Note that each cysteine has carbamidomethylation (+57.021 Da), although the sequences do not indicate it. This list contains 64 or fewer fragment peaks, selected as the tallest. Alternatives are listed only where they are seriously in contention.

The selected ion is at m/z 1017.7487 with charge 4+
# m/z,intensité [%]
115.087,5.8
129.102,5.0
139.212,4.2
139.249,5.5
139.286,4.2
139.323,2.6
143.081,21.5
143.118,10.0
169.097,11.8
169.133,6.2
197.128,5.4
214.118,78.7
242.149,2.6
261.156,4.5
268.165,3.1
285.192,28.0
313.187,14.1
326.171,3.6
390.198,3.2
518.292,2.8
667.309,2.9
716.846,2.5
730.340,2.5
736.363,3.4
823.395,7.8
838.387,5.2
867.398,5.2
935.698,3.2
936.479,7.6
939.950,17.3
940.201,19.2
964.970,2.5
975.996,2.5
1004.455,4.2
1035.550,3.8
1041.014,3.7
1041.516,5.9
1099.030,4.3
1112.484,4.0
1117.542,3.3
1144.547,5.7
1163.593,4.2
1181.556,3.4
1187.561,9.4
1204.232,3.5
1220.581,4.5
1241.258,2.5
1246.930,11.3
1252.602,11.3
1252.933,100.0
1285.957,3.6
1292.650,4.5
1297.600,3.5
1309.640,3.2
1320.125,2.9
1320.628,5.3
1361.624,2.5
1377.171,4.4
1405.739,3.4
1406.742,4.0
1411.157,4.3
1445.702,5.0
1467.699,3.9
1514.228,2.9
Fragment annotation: 214.118 -> b3 | 285.192 -> a4 | 143.081 -> b2 | 313.187 -> b4 | 1252.602 -> y32+++ | 823.395 -> y7 | 936.479 -> y8 | 1041.516 -> y18++ iso1 | 115.087 -> a2 | 1320.628 -> y23++ iso1 | 129.102 -> y1-H2O | 1292.650 -> y11 | 261.156 -> y2 | 1406.742 -> y12 iso1 | 1035.550 -> y9 | 1041.014 -> y18++ | 326.171 -> PVE internal | 1405.739 -> y12 | 736.363 -> y6 | 390.198 -> y3 | 268.165 -> AVP internal | 1320.125 -> y23++ | 518.292 -> y4 | 242.149 -> AAV internal | 730.340 -> PVEFQE internal
Likeliest peptide: AAAVPVEFQEHHLSEVQN[+0.9840]MASEEKLEQVLSSMKENK (prob. 0.50); alternatively AAAVPVEFQEHHLSEVQ[+0.9840]NMASEEKLEQVLSSMKENK (prob. 0.25)
The doubt is over which residue is modified.

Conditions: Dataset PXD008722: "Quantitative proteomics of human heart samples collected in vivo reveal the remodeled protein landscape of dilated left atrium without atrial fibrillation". Taxonomy: Homo sapiens. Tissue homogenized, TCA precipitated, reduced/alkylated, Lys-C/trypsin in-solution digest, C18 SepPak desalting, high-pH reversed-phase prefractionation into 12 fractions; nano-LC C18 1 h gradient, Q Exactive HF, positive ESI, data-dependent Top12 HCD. Sample details: material: right atrium biopsy; clinical group: mitral valve regurgitation; fraction: 9. The peptides come from proteins digested with trypsin. Fragmentation was done with HCD.